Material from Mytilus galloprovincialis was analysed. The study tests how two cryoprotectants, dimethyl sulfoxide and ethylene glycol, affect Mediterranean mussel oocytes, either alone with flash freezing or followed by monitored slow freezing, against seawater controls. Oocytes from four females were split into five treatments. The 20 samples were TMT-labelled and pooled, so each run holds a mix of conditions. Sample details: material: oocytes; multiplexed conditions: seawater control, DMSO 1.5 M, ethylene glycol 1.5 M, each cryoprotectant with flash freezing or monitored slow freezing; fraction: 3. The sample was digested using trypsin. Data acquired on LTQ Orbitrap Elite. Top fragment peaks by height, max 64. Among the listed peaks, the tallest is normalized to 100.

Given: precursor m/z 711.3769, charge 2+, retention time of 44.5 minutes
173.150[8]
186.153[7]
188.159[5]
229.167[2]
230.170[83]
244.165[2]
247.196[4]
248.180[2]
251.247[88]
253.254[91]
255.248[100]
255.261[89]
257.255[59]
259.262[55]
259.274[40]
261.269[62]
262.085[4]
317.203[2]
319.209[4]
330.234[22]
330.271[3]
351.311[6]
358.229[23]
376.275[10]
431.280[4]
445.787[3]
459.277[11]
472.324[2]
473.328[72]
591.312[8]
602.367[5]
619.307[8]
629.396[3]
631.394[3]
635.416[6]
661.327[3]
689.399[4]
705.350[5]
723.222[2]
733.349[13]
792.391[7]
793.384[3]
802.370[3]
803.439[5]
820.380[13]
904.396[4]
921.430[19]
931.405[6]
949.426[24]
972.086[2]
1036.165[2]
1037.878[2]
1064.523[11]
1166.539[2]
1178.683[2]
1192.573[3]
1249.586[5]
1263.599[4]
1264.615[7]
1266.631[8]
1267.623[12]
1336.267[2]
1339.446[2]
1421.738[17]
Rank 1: (tmt)-QTC(cam)NSEPK(tmt), almost certain, 99%
Molecular formula: C53[13C]8H102N14[15N]2O20S; Monoisotopic mass: 1420.7386 Da; Precursor mass error: +0.4 ppm; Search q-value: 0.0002; Species: Mytilus galloprovincialis; Observed mass: 1420.739 Da; Order not shown by the fragments: none
Explained peaks: 376.28 [y1 +K(tmt)]; 473.33 [y2 +P]; 602.37 [y3 +E]; 689.40 [y4 +S]; 803.44 [y5 +N]; 1064.52 [y7 +TC(cam)]; 358.23 [b1 +(tmt)-Q]; 459.28 [b2 +T]; 619.31 [b3 +C(cam)]; 733.35 [b4 +N]; 820.38 [b5 +S]; 949.43 [b6 +E]; 802.37 [b5-H2O]; 931.41 [b6-H2O]; 330.23 [a1]; 431.28 [a2]; 591.31 [a3]; 705.35 [a4]; 792.39 [a5]; 921.43 [a6]; 1421.74 [prec]; 230.17 [intact tag]